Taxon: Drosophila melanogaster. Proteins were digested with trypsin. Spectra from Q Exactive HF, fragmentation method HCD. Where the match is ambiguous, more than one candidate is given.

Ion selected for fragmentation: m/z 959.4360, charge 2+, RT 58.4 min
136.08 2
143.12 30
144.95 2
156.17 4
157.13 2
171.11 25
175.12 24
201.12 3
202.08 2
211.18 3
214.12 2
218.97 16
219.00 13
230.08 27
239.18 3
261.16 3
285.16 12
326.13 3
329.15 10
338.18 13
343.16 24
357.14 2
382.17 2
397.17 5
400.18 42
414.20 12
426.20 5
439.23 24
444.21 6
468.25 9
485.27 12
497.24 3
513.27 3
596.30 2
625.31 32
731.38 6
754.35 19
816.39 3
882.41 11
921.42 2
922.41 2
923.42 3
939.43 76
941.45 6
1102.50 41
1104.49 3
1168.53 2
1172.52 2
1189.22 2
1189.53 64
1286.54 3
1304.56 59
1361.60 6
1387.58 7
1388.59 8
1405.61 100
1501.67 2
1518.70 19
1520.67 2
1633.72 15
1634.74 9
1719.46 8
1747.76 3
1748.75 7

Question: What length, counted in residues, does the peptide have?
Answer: Residue count: 16.

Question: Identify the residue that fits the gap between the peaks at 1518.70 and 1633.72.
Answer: The difference is 115.02, which corresponds to aspartate (D), residue mass 115.03.

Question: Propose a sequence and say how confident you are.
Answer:
  AVNDLTDSYGQEWTYR (almost certain, 99%)

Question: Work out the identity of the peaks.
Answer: 1405.61 [y_11] | 939.43 [y_7] | 1189.53 [y_9] | 1304.56 [y_10] | 400.18 [b_4] | 1102.50 [y_8] | 625.31 [y_4] | 143.12 [a_2] | 230.08 [int(ND)] | 171.11 [b_2] | 439.23 [y_3] | 343.16 [int(NDL)] | 175.12 [y_1] | 1518.70 [y_12] | 754.35 [y_5] | 1633.72 [y_13] | 338.18 [y_2] | 485.27 [a_5] | 285.16 [b_3] | 882.41 [y_6] | 329.15 [int(VND)] | 1388.59 [y_11-H2O isotope] | 1387.58 [y_11-H2O] | 444.21 [int(NDLT)] | 1286.54 [y_10-H2O] | 513.27 [b_5] | 1747.76 [y_14] | 136.08 [immonium Y] | 202.08 [int(ND-CO)] | 1501.67 [y_12-NH3] | 922.41 [y_7-NH3] | 382.17 [b_4-H2O] | 921.42 [y_7-H2O] | 596.30 [b_6-H2O] | 214.12 [int(VN)]

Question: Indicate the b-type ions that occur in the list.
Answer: b2, b3, b4 and b5.

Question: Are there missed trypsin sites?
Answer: Missed sites: 0.